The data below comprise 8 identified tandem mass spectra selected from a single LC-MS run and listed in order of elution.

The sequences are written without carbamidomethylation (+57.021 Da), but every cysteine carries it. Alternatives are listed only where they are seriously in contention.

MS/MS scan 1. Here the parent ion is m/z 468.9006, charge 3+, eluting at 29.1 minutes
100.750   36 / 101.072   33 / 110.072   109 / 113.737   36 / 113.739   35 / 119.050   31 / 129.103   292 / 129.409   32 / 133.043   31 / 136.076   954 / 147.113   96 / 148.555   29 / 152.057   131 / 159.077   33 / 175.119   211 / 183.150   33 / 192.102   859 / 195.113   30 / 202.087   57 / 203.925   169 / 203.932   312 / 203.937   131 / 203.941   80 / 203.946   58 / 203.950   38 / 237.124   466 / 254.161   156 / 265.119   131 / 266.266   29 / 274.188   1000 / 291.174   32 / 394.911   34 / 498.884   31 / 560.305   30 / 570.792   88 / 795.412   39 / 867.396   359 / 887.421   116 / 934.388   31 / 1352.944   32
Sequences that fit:
1. YTPRPEGTNDVR [0.90]
Fragment ions: {"136.076": "Y immonium", "159.077": "internal GT", "175.119": "y(1)", "195.113": "y(3) 2+", "237.124": "a(2)", "254.161": "internal PR", "265.119": "b(2)", "274.188": "y(2)", "570.792": "y(10) 2+", "887.421": "y(8)"}

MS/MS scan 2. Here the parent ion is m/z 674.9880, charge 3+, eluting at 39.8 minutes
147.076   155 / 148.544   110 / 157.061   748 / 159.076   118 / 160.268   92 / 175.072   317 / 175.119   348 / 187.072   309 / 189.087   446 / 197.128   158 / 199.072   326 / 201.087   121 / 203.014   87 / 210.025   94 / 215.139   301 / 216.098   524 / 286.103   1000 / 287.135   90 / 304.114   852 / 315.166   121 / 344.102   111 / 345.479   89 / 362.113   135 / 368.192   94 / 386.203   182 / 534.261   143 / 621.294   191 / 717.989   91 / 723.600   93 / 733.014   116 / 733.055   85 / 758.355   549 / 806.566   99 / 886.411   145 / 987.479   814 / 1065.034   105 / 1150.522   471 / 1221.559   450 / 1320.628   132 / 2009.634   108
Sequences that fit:
1. SSEIASQVAYTQHSSGQSR [0.99]
Fragment ions: {"147.076": "a(2)", "157.061": "b(2)-H2O", "159.076": "internal AS", "175.072": "b(2)", "175.119": "y(1)", "216.098": "internal SQ", "286.103": "b(3)-H2O", "287.135": "internal ASQ", "304.114": "b(3)", "315.166": "internal SQV", "386.203": "internal ASQV", "534.261": "y(5)", "621.294": "y(6)", "758.355": "y(7)", "886.411": "y(8)", "1150.522": "y(10)", "1221.559": "y(11)", "1320.628": "y(12)"}

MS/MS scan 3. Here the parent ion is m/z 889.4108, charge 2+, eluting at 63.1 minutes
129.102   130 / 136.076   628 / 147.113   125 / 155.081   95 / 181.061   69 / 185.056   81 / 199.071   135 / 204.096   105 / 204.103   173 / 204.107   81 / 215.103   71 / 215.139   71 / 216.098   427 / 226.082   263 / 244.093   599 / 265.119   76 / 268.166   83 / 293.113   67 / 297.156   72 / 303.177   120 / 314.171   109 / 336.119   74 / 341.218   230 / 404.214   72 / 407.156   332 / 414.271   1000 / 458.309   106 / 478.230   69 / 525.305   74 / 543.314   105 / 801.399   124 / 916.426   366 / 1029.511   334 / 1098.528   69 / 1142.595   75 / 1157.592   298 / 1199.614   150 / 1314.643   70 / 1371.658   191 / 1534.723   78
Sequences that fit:
1. NEYGDGLIDEEEPGIK [0.99]
Fragment ions: {"129.102": "y(1)-H2O", "136.076": "Y immonium", "147.113": "y(1)", "155.081": "internal PG", "216.098": "a(2)", "226.082": "b(2)-H2O", "244.093": "b(2)", "265.119": "internal EY-CO", "268.166": "internal PGI", "293.113": "internal EY", "336.119": "internal YGD", "407.156": "b(3)", "414.271": "y(4)", "525.305": "y(5)-H2O", "543.314": "y(5)", "801.399": "y(7)", "916.426": "y(8)", "1029.511": "y(9)", "1142.595": "y(10)", "1199.614": "y(11)", "1314.643": "y(12)", "1371.658": "y(13)", "1534.723": "y(14)"}

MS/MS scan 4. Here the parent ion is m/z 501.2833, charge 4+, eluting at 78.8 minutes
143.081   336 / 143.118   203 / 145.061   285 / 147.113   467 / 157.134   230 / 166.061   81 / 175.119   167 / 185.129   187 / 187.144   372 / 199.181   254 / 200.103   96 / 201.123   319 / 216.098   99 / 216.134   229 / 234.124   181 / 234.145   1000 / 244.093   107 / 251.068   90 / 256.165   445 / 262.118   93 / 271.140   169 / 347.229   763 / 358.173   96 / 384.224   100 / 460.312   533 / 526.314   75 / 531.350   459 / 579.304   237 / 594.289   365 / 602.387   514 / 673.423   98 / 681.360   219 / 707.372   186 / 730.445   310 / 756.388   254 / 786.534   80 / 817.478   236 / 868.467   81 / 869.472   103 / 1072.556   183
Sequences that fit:
1. KLHFVENFGLSGAAAIISK [0.99]
Fragment ions: {"143.081": "internal AA", "145.061": "internal SG", "147.113": "y(1)", "157.134": "internal AI-CO", "185.129": "internal AI", "200.103": "internal GAA", "201.123": "internal LS", "216.098": "internal SGA", "216.134": "y(2)-H2O", "234.124": "internal NF-CO", "234.145": "y(2)", "244.093": "internal EN", "256.165": "internal AAI", "262.118": "internal NF", "271.140": "internal GAAA", "347.229": "y(3)", "460.312": "y(4)", "526.314": "b(4)", "531.350": "y(5)", "602.387": "y(6)", "673.423": "y(7)", "730.445": "y(8)", "817.478": "y(9)", "868.467": "b(7)", "1072.556": "b(9)"}

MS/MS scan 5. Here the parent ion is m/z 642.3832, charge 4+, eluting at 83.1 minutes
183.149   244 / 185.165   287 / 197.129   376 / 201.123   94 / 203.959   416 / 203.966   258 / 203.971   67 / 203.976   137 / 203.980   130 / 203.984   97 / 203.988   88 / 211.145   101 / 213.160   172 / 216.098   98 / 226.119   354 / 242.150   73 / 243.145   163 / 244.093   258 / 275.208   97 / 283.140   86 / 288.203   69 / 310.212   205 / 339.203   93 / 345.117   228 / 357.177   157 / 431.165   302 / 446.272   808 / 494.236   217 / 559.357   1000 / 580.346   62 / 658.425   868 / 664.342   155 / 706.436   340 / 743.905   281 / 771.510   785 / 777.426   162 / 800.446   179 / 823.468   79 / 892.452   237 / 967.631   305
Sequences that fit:
1. NELHGLLDKPQLAGIPVLVLGNKK [0.99]
Fragment ions: {"183.149": "internal IP-CO", "185.165": "internal VL-CO", "197.129": "internal PV", "211.145": "internal IP", "213.160": "internal VL", "216.098": "a(2)", "226.119": "internal PQ", "242.150": "internal QL", "243.145": "internal NK", "244.093": "b(2)", "275.208": "y(2)", "310.212": "internal IPV", "339.203": "internal PQL", "357.177": "b(3)", "446.272": "y(4)", "494.236": "b(4)", "559.357": "y(5)", "580.346": "internal PQLAGI", "658.425": "y(6)", "664.342": "b(6)", "743.905": "b(14) 2+", "771.510": "y(7)", "777.426": "b(7)", "800.446": "b(15) 2+", "892.452": "b(8)", "967.631": "y(9)"}

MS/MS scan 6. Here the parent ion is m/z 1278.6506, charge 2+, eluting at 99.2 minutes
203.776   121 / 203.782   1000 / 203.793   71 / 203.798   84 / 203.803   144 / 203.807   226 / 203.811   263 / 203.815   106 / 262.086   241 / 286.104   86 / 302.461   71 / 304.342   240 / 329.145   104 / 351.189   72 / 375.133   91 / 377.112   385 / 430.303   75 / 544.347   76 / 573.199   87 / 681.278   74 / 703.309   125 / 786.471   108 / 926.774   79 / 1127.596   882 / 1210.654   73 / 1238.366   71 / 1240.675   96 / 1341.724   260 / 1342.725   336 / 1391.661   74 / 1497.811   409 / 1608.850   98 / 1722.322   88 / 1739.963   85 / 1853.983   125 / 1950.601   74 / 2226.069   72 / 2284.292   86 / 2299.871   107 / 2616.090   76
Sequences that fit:
1. TCDVNLDIQGVTLPEDLENGLLK [0.90]
Fragment ions: {"262.086": "b(2)", "329.145": "internal DVN", "375.133": "internal CDV", "377.112": "b(3)", "430.303": "y(4)", "544.347": "y(5)", "573.199": "b(5)-NH3", "703.309": "b(6)", "786.471": "y(7)", "1127.596": "y(10)", "1240.675": "y(11)", "1341.724": "y(12)", "1342.725": "y(12) M+1", "1497.811": "y(14)", "1608.850": "y(15)-NH3", "1853.983": "y(17)"}

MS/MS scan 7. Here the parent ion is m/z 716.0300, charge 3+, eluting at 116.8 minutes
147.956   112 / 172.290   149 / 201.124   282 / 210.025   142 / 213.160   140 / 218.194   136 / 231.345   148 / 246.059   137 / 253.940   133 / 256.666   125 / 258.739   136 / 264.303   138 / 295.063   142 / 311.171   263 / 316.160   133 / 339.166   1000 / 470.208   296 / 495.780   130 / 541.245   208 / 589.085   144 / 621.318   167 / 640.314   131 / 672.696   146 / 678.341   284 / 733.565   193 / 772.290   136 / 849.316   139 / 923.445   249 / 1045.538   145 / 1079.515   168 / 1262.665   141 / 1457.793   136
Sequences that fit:
1. [-17.0265]-QNIMAVVNTICQLGSTAQSK [0.90]
Fragment ions: {"311.171": "a(3)", "339.166": "b(3)", "470.208": "b(4)", "541.245": "b(5)", "621.318": "y(6)", "640.314": "b(6)", "678.341": "y(7)", "1079.515": "y(10)"}

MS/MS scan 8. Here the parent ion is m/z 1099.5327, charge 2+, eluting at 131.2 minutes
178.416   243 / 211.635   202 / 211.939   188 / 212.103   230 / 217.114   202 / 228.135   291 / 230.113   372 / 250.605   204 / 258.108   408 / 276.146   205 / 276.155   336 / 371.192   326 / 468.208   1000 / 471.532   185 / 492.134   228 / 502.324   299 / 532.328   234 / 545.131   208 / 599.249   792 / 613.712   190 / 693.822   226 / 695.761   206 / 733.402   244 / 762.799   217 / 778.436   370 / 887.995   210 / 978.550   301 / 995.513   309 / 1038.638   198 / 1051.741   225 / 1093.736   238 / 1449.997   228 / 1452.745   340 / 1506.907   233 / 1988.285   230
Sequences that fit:
1. QELNMMGDMAVTVFEILEK [0.90]
Fragment ions: {"228.135": "internal LN", "230.113": "a(2)", "258.108": "b(2)", "276.155": "y(2)", "371.192": "b(3)", "468.208": "b(4)-NH3", "502.324": "y(4)", "599.249": "b(5)-NH3", "778.436": "y(6)", "978.550": "y(8)"}

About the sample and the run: The digestion used trypsin. The instrument used was Q Exactive.